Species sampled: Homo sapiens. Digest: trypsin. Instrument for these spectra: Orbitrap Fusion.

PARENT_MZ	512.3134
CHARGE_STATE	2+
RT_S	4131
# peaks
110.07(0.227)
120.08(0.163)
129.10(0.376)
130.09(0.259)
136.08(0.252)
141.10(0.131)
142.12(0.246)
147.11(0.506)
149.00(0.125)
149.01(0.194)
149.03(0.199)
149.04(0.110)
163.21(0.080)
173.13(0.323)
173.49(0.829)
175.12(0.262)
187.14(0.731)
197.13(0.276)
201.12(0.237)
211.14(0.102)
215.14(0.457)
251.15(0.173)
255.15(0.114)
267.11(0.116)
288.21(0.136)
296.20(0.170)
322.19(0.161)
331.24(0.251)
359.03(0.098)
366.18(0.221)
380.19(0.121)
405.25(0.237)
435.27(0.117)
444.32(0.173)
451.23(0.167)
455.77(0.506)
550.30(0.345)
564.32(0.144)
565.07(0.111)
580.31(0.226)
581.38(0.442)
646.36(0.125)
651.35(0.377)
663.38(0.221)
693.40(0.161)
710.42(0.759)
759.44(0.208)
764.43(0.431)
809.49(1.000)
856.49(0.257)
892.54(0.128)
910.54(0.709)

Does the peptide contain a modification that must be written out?
No, nothing to report.

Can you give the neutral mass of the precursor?
1022.612 Da, calculated as (m/z − 1.00728) × 2.

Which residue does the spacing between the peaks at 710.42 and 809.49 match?
A gap of 99.07 fits valine (V), residue mass 99.07.

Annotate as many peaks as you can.
147.11 → y1
331.24 → y3
444.32 → y4
581.38 → y5
710.42 → y6
809.49 → y7
405.25 → y7++
910.54 → y8
455.77 → y8++
215.14 → b2
580.31 → b5
693.40 → b6
764.43 → b7
129.10 → y1-H2O
130.09 → y1-NH3
892.54 → y8-H2O
197.13 → b2-H2O
296.20 → b3-H2O
187.14 → a2
173.13 → internal-TV-CO
201.12 → internal-TV
251.15 → internal-HL
267.11 → internal-EH
322.19 → internal-HLA
366.18 → internal-VEH
380.19 → internal-EHL
435.27 → internal-HLAI
451.23 → internal-EHLA
110.07 → immonium H

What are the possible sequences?
1. ITVEHLAIK (0.99)

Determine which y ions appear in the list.
y1, y3, y4, y5, y6, y7 and y8.

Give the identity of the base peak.
The signal at m/z 809.49 corresponds to y7, namely the last 7 residues (VEHLAIK), charge 1+.

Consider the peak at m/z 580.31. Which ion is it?
Ion: b5. m/z: 580.31. Corresponds to the first 5 residues (ITVEH), charge 1+.

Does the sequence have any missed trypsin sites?
It has none.